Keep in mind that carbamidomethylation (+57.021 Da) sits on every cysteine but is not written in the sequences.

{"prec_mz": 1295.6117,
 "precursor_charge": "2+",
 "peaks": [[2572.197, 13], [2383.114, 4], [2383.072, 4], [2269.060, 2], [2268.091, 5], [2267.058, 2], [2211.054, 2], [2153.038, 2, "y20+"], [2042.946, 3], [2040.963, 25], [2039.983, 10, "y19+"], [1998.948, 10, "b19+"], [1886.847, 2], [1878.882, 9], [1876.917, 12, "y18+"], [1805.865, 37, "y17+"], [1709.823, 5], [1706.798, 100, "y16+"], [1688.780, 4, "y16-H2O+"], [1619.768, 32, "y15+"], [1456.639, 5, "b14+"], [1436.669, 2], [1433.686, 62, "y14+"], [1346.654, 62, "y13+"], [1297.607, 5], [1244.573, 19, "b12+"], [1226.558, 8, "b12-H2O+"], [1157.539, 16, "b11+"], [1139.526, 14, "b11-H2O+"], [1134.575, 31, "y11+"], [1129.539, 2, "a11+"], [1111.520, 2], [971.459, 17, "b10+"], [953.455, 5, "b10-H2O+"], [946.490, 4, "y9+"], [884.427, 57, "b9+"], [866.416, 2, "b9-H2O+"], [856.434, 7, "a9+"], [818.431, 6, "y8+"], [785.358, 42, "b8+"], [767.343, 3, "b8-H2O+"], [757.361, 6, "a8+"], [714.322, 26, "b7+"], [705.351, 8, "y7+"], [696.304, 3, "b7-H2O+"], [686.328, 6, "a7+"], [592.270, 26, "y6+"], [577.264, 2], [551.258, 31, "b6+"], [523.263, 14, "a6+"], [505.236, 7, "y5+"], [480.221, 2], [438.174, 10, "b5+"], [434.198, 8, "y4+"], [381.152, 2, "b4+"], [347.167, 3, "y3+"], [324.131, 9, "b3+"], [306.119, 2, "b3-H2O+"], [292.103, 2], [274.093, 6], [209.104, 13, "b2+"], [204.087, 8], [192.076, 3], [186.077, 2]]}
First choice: AHDGGIYAVSWSPDSTQLISASGDR
How sure: confident
Mass error: -0.3 ppm
Matched intensity: 87%
Backbone bonds with an ion: 19 of 24
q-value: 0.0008
Protein match: WD repeat domain 1 (wdr1, Q7ZVQ3)
Position in protein: 232-256

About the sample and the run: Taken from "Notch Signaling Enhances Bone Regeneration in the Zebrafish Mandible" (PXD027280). The specimen is from Danio rerio. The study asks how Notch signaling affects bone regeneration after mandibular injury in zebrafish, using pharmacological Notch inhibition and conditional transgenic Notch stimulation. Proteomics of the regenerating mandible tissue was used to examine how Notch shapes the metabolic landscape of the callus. Experimental condition: material: regenerating mandible tissue. For digestion, trypsin was used. The instrument used was Q Exactive HF. Fragment m/z values are singly charged equivalents where a charge could be assigned, and as recorded otherwise.